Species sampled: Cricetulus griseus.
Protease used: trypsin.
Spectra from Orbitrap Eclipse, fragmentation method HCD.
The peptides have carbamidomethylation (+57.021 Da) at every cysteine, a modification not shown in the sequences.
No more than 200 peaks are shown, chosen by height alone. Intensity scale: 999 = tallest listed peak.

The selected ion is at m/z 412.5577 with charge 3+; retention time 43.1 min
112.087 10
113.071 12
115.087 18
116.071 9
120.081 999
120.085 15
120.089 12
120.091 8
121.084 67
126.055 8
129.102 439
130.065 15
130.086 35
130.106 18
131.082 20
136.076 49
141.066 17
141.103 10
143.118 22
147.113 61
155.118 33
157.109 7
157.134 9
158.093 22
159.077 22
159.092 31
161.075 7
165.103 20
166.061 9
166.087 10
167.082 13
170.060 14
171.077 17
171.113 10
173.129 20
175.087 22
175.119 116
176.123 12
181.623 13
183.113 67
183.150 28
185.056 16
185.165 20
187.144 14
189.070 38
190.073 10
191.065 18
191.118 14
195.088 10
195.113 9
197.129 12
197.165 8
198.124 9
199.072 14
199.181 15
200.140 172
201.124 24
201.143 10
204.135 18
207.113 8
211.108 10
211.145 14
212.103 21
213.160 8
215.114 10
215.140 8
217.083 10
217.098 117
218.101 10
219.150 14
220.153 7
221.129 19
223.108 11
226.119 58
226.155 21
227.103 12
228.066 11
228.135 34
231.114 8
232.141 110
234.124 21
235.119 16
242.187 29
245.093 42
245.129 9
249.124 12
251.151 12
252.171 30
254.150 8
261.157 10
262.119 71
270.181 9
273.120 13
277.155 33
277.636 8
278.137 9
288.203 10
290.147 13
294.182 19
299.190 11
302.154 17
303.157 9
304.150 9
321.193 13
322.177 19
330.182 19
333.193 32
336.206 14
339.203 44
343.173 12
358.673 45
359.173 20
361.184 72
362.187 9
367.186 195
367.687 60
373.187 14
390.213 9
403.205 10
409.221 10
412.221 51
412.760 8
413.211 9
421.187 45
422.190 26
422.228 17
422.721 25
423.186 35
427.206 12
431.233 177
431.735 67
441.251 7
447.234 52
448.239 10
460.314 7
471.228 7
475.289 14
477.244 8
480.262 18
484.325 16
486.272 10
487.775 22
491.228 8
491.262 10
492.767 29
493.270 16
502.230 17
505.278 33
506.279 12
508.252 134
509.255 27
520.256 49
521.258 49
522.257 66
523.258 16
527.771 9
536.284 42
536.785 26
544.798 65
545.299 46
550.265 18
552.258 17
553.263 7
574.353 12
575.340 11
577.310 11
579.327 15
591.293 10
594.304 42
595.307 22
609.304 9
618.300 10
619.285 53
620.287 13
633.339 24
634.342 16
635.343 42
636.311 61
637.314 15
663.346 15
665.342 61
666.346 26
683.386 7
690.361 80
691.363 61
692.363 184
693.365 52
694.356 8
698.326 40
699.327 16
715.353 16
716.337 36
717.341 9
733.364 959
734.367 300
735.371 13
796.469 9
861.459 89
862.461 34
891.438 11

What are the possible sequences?
1. FNIKPQFEGR - almost certain, 99%

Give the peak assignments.
y1 +R 175.119, y2 +G 232.141, y3 +E 361.184, y4 +F 508.252, y5 +Q 636.311, y6 +P 733.364, y6^2 367.186, y7 +K 861.459, y7^2 431.233, y8^2 +I 487.775, y9^2 +N 544.798, b2 +FN 262.119, y1-H2O 157.109, y1-NH3 158.093, y2-NH3 215.114, y3-H2O 343.173, y4-NH3 491.228, y5-H2O 618.300, y5-NH3 619.285, y6-H2O 715.353, y6-NH3 716.337, y6-NH3^2 358.673, y7-H2O^2 422.228, y7-NH3^2 422.721, y9-NH3^2 536.284, b2-NH3 245.093, b4-NH3 486.272, a2 234.124, PQ-CO internal 198.124, NI-CO internal 200.140, PQ internal 226.119, KP internal 226.155, NI internal 228.135, IK internal 242.187, PQF internal 373.187, PQFE internal 502.230, R-NH3 immonium 112.087, F immonium 120.081, y1 M+1 176.123, NI-CO internal M+1 201.143, y6-NH3^2 M+1 359.173, y3 M+1 362.187, y6^2 M+1 367.687, y7^2 M+1 431.735, y4 M+1 509.255, y9-NH3^2 M+1 536.785, y9^2 M+1 545.299, y5-NH3 M+1 620.287, y5 M+1 637.314, y6-NH3 M+1 717.341, y6 M+1 734.367, y6 M+2 735.371, y7 M+1 862.461
Probable co-eluting peptide: MGLVMDR, charge 2, m/z 411.21; its peaks: b2 189.070, y2 290.147, b3 302.154, y3 421.187, y4 520.256, y5 633.339, y6 690.361